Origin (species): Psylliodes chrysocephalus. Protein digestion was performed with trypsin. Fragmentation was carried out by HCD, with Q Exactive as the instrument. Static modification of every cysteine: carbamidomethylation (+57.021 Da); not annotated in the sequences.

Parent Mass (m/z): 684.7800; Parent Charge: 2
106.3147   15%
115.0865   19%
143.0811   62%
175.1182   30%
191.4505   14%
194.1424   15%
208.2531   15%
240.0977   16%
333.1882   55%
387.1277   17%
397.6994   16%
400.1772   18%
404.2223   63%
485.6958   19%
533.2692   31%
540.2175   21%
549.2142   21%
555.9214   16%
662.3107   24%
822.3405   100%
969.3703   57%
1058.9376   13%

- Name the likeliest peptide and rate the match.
  AAEQM(ox)CEEAGTR
Match probability: 99%

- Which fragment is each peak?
  175.12: y1, 333.19: y3, 404.22: y4, 533.27: y5, 662.31: y6, 822.34: y7, 969.37: y8, 549.21: y9 2+, 143.08: b2, 400.18: b4, 540.22: y9-H2O 2+, 115.09: a2

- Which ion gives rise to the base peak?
  m/z 822.3405 is y7: the last 7 residues (CEEAGTR), charge 1+.

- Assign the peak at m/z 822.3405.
  m/z 822.3405 is due to y7, that is, the last 7 residues (CEEAGTR), charge 1+.